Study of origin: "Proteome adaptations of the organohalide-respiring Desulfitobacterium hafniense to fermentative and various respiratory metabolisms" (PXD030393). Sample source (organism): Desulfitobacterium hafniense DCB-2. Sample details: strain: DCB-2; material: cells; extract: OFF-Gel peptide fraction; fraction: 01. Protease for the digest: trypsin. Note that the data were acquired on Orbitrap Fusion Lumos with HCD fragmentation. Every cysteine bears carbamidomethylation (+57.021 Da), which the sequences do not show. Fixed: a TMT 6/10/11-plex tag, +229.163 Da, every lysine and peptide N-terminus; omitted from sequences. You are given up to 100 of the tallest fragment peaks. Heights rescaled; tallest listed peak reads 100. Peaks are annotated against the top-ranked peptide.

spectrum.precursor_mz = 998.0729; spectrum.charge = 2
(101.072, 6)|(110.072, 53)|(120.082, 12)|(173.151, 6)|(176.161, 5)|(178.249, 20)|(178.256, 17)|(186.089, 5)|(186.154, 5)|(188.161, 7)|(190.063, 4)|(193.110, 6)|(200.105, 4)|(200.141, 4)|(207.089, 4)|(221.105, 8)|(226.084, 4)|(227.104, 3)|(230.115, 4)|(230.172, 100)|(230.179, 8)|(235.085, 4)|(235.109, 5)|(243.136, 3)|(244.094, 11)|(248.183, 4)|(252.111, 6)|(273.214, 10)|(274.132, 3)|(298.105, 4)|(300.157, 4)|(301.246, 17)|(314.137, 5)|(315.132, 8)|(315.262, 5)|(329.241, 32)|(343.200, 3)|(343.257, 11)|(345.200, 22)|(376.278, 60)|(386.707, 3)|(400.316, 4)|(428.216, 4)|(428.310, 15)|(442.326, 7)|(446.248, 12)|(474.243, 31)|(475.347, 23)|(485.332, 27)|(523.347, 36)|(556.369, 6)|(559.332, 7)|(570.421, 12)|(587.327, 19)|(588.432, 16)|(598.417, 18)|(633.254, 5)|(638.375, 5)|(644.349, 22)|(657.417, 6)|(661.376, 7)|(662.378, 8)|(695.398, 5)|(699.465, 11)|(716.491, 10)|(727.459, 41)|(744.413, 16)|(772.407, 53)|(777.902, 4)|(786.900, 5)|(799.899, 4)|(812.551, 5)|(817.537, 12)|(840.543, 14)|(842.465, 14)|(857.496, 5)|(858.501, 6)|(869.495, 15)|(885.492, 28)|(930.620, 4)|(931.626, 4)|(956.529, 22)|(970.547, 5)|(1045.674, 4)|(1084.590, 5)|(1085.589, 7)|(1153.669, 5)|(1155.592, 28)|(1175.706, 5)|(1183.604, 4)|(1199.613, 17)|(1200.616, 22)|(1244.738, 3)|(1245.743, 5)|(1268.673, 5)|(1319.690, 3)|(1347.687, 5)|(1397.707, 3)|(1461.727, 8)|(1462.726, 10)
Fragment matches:
m/z 120.082: imm F
m/z 230.172: tag ion
m/z 300.157: GIE internal
m/z 301.246: a1
m/z 314.137: PTD internal
m/z 329.241: b1
m/z 376.278: y1
m/z 400.316: a2
m/z 428.310: b2
m/z 485.332: b3
m/z 523.347: y2
m/z 570.421: a4
m/z 598.417: b4
m/z 633.254: PTDFGD internal
m/z 638.375: y3
m/z 695.398: y4
m/z 699.465: a5
m/z 727.459: b5
m/z 812.551: a6
m/z 840.543: b6
m/z 842.465: y5
m/z 1153.669: b9
m/z 1155.592: y8
m/z 1268.673: y9
Interpretation: VVGIELPTDFGDFK (prob. 0.99)
Theoretical neutral mass: 1994.1130 Da
Mass error: +9.1 ppm
Bond coverage: 11 of 13
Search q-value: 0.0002
Neutral mass: 1994.131 Da